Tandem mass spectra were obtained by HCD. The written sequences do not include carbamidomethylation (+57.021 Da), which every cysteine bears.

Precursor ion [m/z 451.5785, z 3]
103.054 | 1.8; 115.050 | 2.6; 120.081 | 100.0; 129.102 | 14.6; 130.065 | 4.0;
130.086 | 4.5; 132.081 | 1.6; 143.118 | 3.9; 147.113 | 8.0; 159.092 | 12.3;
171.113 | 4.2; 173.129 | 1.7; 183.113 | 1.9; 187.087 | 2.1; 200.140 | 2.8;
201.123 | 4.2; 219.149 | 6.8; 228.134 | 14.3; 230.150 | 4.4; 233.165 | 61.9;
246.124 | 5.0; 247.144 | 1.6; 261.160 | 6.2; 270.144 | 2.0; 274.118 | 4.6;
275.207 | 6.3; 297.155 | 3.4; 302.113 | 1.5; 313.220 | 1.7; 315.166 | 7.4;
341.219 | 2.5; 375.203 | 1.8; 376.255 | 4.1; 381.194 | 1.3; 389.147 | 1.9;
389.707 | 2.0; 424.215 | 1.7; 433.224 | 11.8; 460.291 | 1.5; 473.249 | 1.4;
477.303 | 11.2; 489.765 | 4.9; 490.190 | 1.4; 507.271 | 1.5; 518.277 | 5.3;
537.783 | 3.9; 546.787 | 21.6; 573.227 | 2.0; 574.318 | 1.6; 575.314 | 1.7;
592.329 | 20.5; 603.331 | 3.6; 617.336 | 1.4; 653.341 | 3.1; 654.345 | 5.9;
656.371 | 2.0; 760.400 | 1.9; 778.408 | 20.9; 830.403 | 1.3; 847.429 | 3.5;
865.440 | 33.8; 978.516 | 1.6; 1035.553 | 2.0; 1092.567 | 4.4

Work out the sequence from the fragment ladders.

A precursor at m/z 451.5785 with charge 3+ means a neutral mass of 1351.714 Da.

y series | from C-terminus | start H2O + H+ (19.018):
y1 147.113: +128.095 = K
y2 275.207: +128.094 = K
y3 376.255: +101.048 = T
y4 477.303: +101.048 = T
y5 592.329: +115.026 = D
y6 778.408: +186.079 = W
y7 865.440: +87.032 = S
y8 978.516: +113.076 = L/I
y9 1035.553: +57.037 = G
y10 1092.567: +57.014 = G
Subtracting the last y ion from MH+: 260.15 = tentatively F + L/I, order unknown

The b ions, taken from the N-terminus, build up from a proton (1.007):
b2 261.160: +260.153 = tentatively F + L/I, order unknown
b ion 375.203: +114.043 = possibly N, or G + G
b ion 575.314: +200.111 = tentatively L/I + S, or T + V, order unknown

From these steps alone: {260.153}GGLSWDTTKK. L = Leu or Ile.

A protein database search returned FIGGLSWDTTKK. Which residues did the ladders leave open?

The gap of 260.153 is FI, calculated 260.152.
Total: 1351.714 Da calculated, 1351.714 Da from the precursor.

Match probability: 0.99
Ion assignments: 115.050 (internal GG), 120.081 (Imm-F), 129.102 (y1-H2O+), 130.086 (y1-NH3+), 143.118 (internal IG-CO), 147.113 (y1+), 159.092 (Imm-W), 171.113 (internal IG), 173.129 (internal LS-CO), 183.113 (internal LS-H2O), 201.123 (internal LS), 228.134 (internal IGG), 230.150 (y4-H2O++), 233.165 (a2+), 246.124 (internal SW-CO), 261.160 (b2+), 274.118 (internal SW), 275.207 (y2+), 302.113 (internal WD), 315.166 (internal GGLS), 341.219 (internal IGGL), 375.203 (b4+), 376.255 (y3+), 381.194 (y6-NH3++), 389.147 (internal SWD), 389.707 (y6++), 424.215 (y7-H2O++), 433.224 (y7++), 477.303 (y4+), 489.765 (y8++), 490.190 (internal SWDT), 518.277 (y9++), 537.783 (y10-H2O++), 546.787 (y10++), 574.318 (y5-H2O+), 575.314 (b6+), 592.329 (y5+), 603.331 (y11++), 760.400 (y6-H2O+), 778.408 (y6+), 847.429 (y7-H2O+), 865.440 (y7+), 978.516 (y8+), 1035.553 (y9+), 1092.567 (y10+)